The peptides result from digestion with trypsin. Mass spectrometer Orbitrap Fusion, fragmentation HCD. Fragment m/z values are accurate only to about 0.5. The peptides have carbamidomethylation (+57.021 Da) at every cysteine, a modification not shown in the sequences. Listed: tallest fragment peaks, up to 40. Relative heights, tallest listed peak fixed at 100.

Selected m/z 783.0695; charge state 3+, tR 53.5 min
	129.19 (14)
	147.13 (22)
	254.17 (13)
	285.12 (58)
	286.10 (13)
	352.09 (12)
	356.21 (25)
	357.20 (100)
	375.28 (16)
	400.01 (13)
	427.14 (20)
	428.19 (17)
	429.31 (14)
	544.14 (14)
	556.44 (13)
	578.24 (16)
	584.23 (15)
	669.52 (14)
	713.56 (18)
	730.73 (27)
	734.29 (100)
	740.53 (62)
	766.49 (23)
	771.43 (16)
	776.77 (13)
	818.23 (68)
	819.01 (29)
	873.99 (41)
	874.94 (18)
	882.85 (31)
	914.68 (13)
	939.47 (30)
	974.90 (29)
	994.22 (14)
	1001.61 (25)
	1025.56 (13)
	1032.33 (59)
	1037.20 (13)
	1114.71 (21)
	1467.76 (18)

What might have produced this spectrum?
{"FHDAIEPAPGVVLPEREDVEK": "99%"}

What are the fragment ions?
* 357.20 = b6++
* 734.29 = y13++ or y20+++
* 818.23 = y15++
* 1032.33 = y19++
* 285.12 = b2
* 882.85 = y16++
* 939.47 = y17++
* 974.90 = y18++
* 1001.61 = y8
* 147.13 = y1
* 1114.71 = y9
* 713.56 = b6 or b14-H2O++
* 375.28 = y3
* 584.23 = b5
* 129.19 = y1-H2O
* 556.44 = a5

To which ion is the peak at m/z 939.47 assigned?
The identity of the m/z 939.47 peak is y17++: the last 17 residues (IEPAPGVVLPEREDVEK), charge 2+.

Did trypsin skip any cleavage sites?
Number missed: 1, directly after R16.

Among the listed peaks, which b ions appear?
b2, b5 and b6.